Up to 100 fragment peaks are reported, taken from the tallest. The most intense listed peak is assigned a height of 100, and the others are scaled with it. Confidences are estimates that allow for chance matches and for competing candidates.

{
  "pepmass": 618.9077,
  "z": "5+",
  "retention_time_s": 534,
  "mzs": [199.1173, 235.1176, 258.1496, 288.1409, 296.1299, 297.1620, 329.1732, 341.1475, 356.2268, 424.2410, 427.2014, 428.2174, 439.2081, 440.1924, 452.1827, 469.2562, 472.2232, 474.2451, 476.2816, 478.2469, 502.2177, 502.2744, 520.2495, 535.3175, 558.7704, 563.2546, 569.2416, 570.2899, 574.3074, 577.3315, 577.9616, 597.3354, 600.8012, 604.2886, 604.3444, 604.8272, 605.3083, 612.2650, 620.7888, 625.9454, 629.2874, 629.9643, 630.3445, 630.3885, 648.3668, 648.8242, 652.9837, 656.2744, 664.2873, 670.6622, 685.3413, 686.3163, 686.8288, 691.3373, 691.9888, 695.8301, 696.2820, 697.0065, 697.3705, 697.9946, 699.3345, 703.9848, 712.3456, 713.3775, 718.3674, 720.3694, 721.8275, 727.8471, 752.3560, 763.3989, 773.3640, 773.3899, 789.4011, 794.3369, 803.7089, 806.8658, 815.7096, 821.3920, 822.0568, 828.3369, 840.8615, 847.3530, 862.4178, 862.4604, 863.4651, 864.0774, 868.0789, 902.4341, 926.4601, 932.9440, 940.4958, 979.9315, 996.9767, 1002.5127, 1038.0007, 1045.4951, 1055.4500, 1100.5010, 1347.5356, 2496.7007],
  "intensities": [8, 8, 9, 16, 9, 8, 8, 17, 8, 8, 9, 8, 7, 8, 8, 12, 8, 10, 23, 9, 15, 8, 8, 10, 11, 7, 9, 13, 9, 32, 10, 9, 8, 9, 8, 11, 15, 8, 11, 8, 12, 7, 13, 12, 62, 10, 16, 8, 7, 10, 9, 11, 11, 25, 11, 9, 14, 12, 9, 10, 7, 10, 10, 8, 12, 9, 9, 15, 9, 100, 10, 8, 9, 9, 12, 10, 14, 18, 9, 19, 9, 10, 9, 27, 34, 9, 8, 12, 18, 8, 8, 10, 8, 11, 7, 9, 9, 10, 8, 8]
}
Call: GKWEKPFEPENTKEEDFHVDATTTVR
Probability: 0.90
PTMs: none; Molecular formula: C137H204N36O46; Calculated monoisotopic mass: 3089.4730 Da; Intensity explained: 32%; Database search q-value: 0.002; Measured neutral mass: 3089.502 Da
Ions assigned: 341.1475 = internal PEN, 476.2816 = y4+, 502.2177 = internal KEED, 570.2899 = internal PENTK, 577.3315 = y5+, 630.3445 = y6-H2O+, 648.3668 = y6+, 686.8288 = y12-H2O++, 695.8301 = y12++, 697.0065 = y18+++, 697.9946 = b17+++, 699.3345 = internal PENTKE, 763.3989 = y7+, 821.3920 = y21+++, 862.4604 = y8+, 864.0774 = y22+++, 1002.5127 = b8+, 1100.5010 = y19-H2O++

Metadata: Cleavage enzyme: trypsin.